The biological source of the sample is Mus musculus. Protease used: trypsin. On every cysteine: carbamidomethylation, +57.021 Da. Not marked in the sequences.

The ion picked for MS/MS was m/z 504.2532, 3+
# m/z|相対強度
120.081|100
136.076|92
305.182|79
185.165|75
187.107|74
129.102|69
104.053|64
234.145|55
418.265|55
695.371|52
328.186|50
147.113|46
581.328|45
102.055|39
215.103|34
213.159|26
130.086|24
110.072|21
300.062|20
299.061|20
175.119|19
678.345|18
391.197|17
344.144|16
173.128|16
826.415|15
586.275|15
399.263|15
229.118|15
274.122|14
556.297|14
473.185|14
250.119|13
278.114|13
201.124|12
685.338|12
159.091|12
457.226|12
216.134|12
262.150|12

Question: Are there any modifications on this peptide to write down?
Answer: No modification to report.

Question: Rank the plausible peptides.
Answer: LVDVEEMNYLASK, probability 0.99

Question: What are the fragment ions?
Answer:
102.055 imm. E
104.053 imm. M
129.102 y1-H2O
130.086 y1-NH3
136.076 imm. Y
147.113 y1
185.165 a2
187.107 int. VD-CO
201.124 y4-NH3++
213.159 b2
215.103 int. VD
216.134 y2-H2O
229.118 int. VE
234.145 y2
250.119 int. NY-CO
278.114 int. NY
305.182 y3
328.186 b3
344.144 int. DVE
391.197 int. NYL
418.265 y4
473.185 int. DVEE
556.297 b5
581.328 y5
678.345 y6-NH3
685.338 b6
695.371 y6
826.415 y7

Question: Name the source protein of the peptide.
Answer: Long-chain-fatty-acid--CoA ligase 1 (Acsl1, P41216), residues 492 to 504.

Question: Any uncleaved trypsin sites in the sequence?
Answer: Zero missed sites.

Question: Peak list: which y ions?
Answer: y1, y2, y3, y4, y5, y6 and y7.

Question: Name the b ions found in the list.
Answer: b2, b3, b5 and b6.